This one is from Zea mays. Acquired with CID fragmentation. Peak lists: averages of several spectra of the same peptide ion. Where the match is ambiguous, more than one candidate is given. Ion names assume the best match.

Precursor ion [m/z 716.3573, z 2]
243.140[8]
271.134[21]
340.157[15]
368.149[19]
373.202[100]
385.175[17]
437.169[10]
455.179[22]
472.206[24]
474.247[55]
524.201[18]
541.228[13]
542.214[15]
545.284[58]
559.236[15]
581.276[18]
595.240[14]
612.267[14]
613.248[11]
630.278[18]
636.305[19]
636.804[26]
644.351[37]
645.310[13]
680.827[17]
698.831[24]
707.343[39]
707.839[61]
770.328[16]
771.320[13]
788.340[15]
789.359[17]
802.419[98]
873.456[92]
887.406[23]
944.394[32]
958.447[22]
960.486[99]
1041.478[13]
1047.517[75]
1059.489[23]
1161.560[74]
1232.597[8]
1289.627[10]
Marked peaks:
- 243.140: a4
- 271.134: b4
- 368.149: b5-NH3
- 373.202: y3
- 385.175: b5
- 455.179: b6-NH3
- 472.206: b6
- 474.247: y4
- 541.228: b7-H2O
- 542.214: b7-NH3
- 545.284: y5
- 559.236: b7
- 581.276: y12++
- 612.267: b8-H2O
- 613.248: b8-NH3
- 630.278: b8
- 636.305: y14-H2O++
- 636.804: y14-NH3++
- 644.351: y6
- 645.310: y14++
- 680.827: y15++
- 707.343: precursor-H2O++
- 707.839: precursor-NH3++
- 770.328: b10-H2O
- 771.320: b10-NH3
- 788.340: b10
- 802.419: y8
- 873.456: y9
- 887.406: b11
- 958.447: b12
- 960.486: y10
- 1041.478: b13-H2O
- 1047.517: y11
- 1059.489: b13
- 1161.560: y12
- 1232.597: y13
- 1289.627: y14
Best match: AAGANSSASAVATPEK
How sure: near certain, 99%
Molecular formula: C58H98N18O24 | Theoretical neutral mass: 1430.7001 Da | Backbone bonds with an ion: 12 of 15 | Order not shown by the fragments: S9-A10, P14-K16